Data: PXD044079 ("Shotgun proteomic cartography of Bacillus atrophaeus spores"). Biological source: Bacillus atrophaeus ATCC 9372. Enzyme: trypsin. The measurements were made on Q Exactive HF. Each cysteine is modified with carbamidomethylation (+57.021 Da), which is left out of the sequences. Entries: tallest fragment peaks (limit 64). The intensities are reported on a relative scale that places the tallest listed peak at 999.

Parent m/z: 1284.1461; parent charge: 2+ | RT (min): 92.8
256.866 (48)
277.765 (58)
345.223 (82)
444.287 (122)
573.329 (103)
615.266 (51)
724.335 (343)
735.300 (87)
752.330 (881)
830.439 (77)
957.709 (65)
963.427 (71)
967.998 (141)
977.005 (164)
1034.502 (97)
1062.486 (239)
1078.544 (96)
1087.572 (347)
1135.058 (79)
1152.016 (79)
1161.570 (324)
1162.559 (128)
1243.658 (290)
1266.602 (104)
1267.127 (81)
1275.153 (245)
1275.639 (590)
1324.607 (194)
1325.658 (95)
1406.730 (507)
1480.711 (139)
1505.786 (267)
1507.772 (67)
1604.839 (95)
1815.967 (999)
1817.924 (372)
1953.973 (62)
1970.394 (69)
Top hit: GLQNSDHPNVVYGVGTVQEEVGLR (very high, 99%)
Calculated mass: 2566.2776 Da | Precursor error: +0.0 ppm | Explained intensity: 83% | Cleavages seen: 12 of 23 | Species: Bacillus atrophaeus | Order taken from the database: G1-Q3, N4-D6, P8-N9, G13-V14, G15-V17, Q18-E19, G22-R24
Fragment annotation: 345.223 (y3); 444.287 (y4); 573.329 (y5); 615.266 (b6); 724.335 (a7); 735.300 (b7-NH3); 752.330 (b7); 830.439 (y7); 963.427 (b9); 967.998 (y18-H2O(2+)); 977.005 (y18(2+)); 1034.502 (a10); 1062.486 (b10); 1087.572 (y10); 1135.058 (y21(2+)); 1161.570 (b11); 1243.658 (y12); 1275.153 (precursor-H2O(2+)); 1275.639 (precursor-NH3(2+)); 1324.607 (b12); 1406.730 (y13); 1480.711 (b14); 1505.786 (y14); 1604.839 (y15); 1815.967 (y17)